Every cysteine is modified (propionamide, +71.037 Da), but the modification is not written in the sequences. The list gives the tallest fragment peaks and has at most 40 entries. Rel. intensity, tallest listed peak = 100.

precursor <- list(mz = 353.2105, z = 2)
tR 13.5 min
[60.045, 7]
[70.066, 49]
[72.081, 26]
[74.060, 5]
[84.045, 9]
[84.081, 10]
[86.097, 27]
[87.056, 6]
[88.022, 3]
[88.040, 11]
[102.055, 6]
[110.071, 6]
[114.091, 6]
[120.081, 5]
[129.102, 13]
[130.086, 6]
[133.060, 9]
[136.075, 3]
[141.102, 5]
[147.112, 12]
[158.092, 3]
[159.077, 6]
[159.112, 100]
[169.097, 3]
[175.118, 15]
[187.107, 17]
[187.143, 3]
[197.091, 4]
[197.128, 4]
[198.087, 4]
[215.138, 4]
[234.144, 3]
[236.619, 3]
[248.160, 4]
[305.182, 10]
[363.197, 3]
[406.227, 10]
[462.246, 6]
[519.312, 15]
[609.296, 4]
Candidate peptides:
- SVLTGTK (firm, 99%)
Mods: none
Precursor mass error: -0.6 ppm
Bonds covered: 5 of 6
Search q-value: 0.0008
Protein: Perilipin-4 (PLIN4, Q96Q06)
Species: Homo sapiens
Stretches of unproven order: S1-V2
Annotated peaks: 147.11 (y1); 248.16 (y2); 305.18 (y3); 406.23 (y4); 519.31 (y5); 187.11 (b2); 129.10 (y1-H2O); 130.09 (y1-NH3); 169.10 (b2-H2O); 60.05 (a1); 159.11 (a2); 159.08 (internal TG); 187.14 (internal LT-CO); 197.13 (internal LT-H2O); 215.14 (internal LT); 72.08 (immonium V); 74.06 (immonium T); 84.08 (immonium K-NH3); 86.10 (immonium L/I)

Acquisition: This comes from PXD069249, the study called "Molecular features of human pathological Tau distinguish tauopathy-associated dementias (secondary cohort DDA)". Material from Homo sapiens was analysed. Conditions of this sample: material: brain tissue, Brodmann area 39; extract: sarkosyl-insoluble fraction; clinical group: corticobasal degeneration. enzyme=trypsin. The fragmentation method was HCD, and the measurements were made on Q Exactive HF.